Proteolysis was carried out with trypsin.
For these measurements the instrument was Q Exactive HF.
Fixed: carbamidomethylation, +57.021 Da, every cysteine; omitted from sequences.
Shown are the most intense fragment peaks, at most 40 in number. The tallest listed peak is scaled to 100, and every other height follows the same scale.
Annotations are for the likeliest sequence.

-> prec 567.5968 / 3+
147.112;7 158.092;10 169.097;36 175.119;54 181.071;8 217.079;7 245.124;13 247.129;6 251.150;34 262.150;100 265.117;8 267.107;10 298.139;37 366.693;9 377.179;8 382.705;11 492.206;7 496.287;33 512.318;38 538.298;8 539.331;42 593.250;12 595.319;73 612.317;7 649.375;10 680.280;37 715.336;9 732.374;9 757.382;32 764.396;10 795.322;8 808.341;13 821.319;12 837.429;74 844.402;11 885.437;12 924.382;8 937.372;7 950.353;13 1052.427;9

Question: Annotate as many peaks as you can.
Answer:
  175.119 y1 +R
  262.150 y2 +S
  377.179 y3 +D
  492.206 y4 +D
  593.250 y5 +T
  680.280 y6 +S
  808.341 y7 +Q
  937.372 y8 +E
  1052.427 y9 +D
  512.318 b4
  649.375 b5 +H
  764.396 b6 +D
  382.705 b6++
  158.092 y1-NH3
  245.124 y2-NH3

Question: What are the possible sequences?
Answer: ERLLHDEQSTDDSR (confidence 90%)

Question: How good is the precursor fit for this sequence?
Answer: Since the calculated m/z is 567.5993, the error works out to -4.5 ppm.